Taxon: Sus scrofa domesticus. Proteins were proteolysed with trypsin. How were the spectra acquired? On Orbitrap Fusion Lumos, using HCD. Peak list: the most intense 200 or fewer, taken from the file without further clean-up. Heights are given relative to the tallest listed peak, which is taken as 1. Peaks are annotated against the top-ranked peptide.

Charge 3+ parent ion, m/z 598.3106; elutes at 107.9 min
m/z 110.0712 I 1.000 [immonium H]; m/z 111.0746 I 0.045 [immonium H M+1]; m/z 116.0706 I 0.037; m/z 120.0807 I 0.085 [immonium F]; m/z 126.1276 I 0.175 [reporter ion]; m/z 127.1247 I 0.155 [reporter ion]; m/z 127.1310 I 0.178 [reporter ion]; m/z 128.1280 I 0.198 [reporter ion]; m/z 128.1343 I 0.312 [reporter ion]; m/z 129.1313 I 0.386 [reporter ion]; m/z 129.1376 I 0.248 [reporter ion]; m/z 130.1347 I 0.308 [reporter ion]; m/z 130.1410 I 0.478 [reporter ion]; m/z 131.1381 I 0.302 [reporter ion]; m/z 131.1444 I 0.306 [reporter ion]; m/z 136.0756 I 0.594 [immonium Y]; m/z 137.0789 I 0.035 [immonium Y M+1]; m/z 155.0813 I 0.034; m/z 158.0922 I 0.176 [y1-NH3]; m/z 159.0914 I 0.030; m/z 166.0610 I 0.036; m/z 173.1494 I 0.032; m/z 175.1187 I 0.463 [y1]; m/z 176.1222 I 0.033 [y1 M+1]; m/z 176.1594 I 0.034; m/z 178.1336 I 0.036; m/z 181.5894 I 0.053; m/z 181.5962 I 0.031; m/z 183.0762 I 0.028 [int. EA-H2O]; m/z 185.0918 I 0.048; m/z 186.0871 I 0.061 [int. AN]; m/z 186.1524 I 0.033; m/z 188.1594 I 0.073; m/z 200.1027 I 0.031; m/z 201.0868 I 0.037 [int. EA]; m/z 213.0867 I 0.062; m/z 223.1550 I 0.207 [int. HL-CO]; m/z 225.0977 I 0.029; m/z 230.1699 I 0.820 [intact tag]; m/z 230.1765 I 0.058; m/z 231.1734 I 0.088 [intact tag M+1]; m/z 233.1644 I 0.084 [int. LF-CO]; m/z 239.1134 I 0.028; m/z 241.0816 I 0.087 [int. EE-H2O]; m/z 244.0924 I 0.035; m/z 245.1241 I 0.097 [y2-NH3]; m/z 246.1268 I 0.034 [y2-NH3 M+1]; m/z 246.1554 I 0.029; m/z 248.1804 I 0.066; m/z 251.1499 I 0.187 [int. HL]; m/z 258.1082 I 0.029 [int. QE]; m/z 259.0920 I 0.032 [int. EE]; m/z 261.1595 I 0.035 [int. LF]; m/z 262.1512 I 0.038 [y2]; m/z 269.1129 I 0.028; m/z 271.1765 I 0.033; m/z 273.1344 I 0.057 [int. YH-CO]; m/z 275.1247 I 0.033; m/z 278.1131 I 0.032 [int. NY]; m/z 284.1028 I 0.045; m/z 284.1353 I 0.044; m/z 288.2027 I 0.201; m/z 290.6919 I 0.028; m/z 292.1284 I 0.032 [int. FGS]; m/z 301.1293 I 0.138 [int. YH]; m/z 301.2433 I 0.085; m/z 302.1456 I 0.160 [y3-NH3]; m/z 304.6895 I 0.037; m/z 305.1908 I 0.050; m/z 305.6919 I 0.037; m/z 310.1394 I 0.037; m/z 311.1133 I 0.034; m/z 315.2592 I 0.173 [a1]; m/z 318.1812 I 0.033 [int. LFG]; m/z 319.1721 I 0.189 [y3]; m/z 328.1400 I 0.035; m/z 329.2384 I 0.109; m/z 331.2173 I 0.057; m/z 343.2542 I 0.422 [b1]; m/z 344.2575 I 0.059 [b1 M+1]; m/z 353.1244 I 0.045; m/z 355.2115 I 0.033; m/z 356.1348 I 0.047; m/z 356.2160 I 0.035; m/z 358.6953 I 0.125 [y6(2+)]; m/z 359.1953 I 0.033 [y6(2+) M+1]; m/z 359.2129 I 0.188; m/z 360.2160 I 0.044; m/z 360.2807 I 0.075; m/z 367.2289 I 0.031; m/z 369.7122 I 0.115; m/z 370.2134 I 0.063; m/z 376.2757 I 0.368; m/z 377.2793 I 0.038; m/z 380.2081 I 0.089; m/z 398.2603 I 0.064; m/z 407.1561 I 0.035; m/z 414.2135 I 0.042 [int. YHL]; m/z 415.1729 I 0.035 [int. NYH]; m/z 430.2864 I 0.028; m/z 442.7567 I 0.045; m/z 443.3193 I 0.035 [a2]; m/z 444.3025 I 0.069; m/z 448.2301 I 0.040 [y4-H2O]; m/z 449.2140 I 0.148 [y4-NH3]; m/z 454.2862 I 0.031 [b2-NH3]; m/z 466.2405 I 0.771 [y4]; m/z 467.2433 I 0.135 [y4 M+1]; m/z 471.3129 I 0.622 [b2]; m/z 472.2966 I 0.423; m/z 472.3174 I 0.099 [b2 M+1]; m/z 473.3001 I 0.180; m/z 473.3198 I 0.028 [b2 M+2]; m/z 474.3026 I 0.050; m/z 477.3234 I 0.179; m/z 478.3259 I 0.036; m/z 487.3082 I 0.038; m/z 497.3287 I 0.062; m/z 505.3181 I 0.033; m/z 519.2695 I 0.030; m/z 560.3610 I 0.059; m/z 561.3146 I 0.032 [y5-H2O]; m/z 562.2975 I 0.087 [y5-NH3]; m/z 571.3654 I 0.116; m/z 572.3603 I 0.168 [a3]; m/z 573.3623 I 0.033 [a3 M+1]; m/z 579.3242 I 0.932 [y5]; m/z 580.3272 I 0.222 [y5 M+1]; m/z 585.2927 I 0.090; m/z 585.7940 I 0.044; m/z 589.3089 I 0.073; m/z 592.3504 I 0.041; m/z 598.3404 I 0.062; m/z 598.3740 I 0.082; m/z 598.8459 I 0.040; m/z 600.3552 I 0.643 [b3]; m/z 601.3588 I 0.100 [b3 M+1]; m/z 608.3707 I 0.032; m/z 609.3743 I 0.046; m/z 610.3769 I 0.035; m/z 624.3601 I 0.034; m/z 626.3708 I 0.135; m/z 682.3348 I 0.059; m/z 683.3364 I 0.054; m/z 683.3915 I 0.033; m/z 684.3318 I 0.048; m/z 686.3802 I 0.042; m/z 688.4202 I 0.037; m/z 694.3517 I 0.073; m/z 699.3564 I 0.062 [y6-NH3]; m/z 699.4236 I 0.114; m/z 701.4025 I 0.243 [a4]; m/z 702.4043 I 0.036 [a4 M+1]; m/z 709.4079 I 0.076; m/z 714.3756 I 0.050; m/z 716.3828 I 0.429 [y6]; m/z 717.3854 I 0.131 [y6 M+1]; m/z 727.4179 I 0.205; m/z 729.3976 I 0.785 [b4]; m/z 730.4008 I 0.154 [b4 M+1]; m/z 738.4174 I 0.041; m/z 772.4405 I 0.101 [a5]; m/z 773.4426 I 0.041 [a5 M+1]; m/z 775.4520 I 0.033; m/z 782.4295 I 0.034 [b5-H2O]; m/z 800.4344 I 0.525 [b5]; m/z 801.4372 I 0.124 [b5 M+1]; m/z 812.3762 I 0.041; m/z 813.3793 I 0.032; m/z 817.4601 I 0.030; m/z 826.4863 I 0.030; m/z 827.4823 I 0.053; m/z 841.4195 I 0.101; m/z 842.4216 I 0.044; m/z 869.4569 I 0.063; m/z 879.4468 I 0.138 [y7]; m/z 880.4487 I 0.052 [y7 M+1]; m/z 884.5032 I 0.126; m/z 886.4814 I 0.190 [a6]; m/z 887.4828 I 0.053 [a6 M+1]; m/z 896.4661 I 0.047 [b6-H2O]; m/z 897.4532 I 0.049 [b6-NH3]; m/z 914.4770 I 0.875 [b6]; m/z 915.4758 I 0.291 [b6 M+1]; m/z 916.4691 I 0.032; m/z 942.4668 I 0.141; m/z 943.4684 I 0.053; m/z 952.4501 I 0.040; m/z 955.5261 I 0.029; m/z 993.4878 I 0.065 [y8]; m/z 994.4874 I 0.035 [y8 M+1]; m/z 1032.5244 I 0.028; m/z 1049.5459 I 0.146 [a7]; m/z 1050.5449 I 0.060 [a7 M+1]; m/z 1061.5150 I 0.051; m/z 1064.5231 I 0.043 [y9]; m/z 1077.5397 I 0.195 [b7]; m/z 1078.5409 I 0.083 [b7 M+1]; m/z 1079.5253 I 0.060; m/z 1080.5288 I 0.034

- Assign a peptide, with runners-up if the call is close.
  (tmt)-LQEEANYHLFGSR
Assignment confidence: very strong, 99%
Alternative assignments: none

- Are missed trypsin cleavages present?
  Count: 0.

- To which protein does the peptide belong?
  Receptor-interacting serine/threonine-protein kinase 1 (RIPK1, A0A4X1SPT0), residues 378 to 390 (shared; other genes: 17).